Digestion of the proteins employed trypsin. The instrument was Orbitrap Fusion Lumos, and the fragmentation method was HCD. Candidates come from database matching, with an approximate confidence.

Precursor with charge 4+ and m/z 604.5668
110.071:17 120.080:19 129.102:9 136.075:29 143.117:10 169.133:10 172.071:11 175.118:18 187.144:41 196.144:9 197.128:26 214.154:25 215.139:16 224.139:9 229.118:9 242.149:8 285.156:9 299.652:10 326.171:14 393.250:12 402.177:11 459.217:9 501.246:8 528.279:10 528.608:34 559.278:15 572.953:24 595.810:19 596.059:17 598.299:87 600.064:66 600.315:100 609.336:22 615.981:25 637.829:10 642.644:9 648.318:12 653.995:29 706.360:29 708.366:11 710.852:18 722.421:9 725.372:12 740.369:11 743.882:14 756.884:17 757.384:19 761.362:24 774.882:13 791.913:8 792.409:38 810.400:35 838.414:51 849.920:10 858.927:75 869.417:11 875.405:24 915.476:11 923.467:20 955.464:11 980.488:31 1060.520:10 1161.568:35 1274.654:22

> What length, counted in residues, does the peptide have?
It has 19 residues.

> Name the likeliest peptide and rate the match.
- QLTLNGIYTHITK(cam)NYPYYR (prob. 90%)

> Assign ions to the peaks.
600.315: prec-NH3++++, 598.299: y4, 600.064: prec-H2O++++, 838.414: y12++, 187.144: internal LT-CO, 1161.568: y8, 980.488: y15++, 706.360: y10++, 136.075: imm. Y, 653.995: y15+++, 197.128: internal LT-H2O, 214.154: a2, 615.981: y14+++, 875.405: y6, 761.362: y5, 609.336: b6-H2O, 1274.654: y9, 923.467: y14++, 757.384: y11++ isotope, 175.118: y1, 110.071: imm. H, 756.884: y11++, 215.139: internal LT, 559.278: y12+++, 326.171: b3-NH3, 725.372: y17+++, 402.177: internal YTH, 172.071: internal NG, 1060.520: y7, 299.652: y4++, 637.829: y9++, 722.421: b7-H2O, 285.156: internal LNG, 224.139: b2-H2O, 501.246: y3, 242.149: b2